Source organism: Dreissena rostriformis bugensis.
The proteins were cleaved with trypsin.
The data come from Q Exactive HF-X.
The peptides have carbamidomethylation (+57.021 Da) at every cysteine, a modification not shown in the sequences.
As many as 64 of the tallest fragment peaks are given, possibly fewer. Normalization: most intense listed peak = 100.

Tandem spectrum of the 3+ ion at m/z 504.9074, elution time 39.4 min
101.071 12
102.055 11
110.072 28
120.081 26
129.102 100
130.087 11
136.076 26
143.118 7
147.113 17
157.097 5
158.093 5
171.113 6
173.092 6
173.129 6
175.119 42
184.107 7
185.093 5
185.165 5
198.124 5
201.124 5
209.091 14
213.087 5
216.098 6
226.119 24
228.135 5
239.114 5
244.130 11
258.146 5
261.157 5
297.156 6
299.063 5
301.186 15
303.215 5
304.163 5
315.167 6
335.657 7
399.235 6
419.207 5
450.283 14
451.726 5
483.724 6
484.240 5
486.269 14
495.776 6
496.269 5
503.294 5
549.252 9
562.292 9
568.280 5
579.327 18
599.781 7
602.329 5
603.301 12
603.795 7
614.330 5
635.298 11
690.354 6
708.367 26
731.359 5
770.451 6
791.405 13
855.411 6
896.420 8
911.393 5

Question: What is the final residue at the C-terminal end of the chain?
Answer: Arginine [R].

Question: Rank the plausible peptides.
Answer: {"DKATNQM[Oxidation]EEFKR": 0.99}

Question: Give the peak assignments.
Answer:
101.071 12 imm Q
102.055 11 imm E
110.072 28 unknown
120.081 26 imm F
129.102 100 unknown
130.087 11 unknown
136.076 26 unknown
143.118 7 unknown
147.113 17 unknown
157.097 5 unknown
158.093 5 y1-17
171.113 6 unknown
173.092 6 unknown
173.129 6 unknown
175.119 42 y1
184.107 7 unknown
185.093 5 unknown
185.165 5 unknown
198.124 5 unknown
201.124 5 unknown
209.091 14 unknown
213.087 5 unknown
216.098 6 unknown
226.119 24 b2-18
228.135 5 unknown
239.114 5 unknown
244.130 11 b2
258.146 5 unknown
261.157 5 unknown
297.156 6 b3-18
299.063 5 unknown
301.186 15 int KAT
303.215 5 y2
304.163 5 unknown
315.167 6 b3
335.657 7 unknown
399.235 6 unknown
419.207 5 unknown
450.283 14 y3
451.726 5 unknown
483.724 6 y7-17(2+)
484.240 5 unknown
486.269 14 unknown
495.776 6 unknown
496.269 5 unknown
503.294 5 unknown
549.252 9 y8(2+)
562.292 9 unknown
568.280 5 unknown
579.327 18 y4
599.781 7 y9(2+)
602.329 5 unknown
603.301 12 y10-64(2+)
603.795 7 unknown
614.330 5 unknown
635.298 11 y10(2+)
690.354 6 y5-18
708.367 26 y5
731.359 5 unknown
770.451 6 unknown
791.405 13 y6-64
855.411 6 y6
896.420 8 unknown
911.393 5 unknown

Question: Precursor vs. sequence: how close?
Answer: Theoretical m/z 504.9086; mass error -2.3 ppm.

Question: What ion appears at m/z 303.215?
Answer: The peak at m/z 303.215 is the ion y2, which here means the last 2 residues (KR), charge 1+.

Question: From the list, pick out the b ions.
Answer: b2 and b3.

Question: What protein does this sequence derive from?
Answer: Catalase (DPMN_042143, A0A9D4HWP6, Dreissena polymorpha), residues 5 to 16.